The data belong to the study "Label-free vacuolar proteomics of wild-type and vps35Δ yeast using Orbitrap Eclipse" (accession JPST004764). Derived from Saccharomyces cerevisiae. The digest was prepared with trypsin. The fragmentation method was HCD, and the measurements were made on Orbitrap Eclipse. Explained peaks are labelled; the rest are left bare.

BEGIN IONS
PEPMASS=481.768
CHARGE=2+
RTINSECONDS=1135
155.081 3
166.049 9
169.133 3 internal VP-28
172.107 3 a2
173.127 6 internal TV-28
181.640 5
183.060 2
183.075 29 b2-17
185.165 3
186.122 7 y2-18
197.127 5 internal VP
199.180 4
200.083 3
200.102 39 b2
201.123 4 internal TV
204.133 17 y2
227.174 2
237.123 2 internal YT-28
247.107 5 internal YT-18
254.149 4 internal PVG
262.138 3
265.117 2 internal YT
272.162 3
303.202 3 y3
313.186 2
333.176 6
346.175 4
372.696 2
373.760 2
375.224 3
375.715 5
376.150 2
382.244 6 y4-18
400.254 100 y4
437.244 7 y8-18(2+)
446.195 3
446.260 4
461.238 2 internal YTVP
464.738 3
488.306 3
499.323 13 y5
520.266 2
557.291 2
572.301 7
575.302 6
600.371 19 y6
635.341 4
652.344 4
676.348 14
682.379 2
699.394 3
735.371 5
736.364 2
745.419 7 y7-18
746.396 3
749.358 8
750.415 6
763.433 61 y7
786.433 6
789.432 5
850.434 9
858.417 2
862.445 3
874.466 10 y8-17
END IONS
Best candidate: AQYTVPVGK
Confidence: confident
PTMs: none
Formula: C44H71N11O13
Explained intensity: 68%
Backbone bonds with an ion: 6 of 8
Observed mass: 961.521 Da
Residues the ladder does not order: A1-Q2, G8-K9